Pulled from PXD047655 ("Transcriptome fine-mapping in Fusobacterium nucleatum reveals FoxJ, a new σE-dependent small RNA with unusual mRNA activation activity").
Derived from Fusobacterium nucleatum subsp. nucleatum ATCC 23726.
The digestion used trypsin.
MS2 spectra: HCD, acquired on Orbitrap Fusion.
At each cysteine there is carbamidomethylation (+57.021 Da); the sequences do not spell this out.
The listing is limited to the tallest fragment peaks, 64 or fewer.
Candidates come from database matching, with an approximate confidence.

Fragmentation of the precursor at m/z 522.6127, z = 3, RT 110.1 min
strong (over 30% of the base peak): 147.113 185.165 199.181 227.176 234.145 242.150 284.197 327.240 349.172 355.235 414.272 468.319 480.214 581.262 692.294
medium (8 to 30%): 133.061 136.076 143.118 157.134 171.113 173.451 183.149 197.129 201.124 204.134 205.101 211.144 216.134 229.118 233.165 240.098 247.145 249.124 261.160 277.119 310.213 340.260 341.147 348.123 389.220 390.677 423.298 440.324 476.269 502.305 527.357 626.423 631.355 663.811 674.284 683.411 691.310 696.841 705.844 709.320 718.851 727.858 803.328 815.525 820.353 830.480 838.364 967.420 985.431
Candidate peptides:
1. ILGAILFEQTMDSK | very strong
Elemental formula: C70H116N16O22S
Calculated mass: 1564.8171 Da
Precursor mass error: -0.5 ppm
Share of listed intensity explained: 61%
Cleavages seen: 12 of 13
From protein: Fructose-bisphosphate aldolase class 1 (fda, Q8RGH3)
Measured neutral mass: 1564.816 Da
Residues the ladder does not order: none
Interpreted peaks: y1 (147.113), y2 (234.145), y3 (349.172), y4 (480.214), y5 (581.262), y6 (709.320), y7 (838.364), y8 (985.431), b2 (227.176), b3 (284.197), b4 (355.235), b5 (468.319), y2-H2O (216.134), y6-H2O (691.310), y6-NH3 (692.294), y7-H2O (820.353), y8-H2O (967.420), a2 (199.181), a4 (327.240), a5 (440.324), internal LG-CO (143.118), internal LG (171.113), internal LF-CO (233.165), internal LGA (242.150), internal FE-CO (249.124), internal LF (261.160), internal FE (277.119), internal TMD (348.123)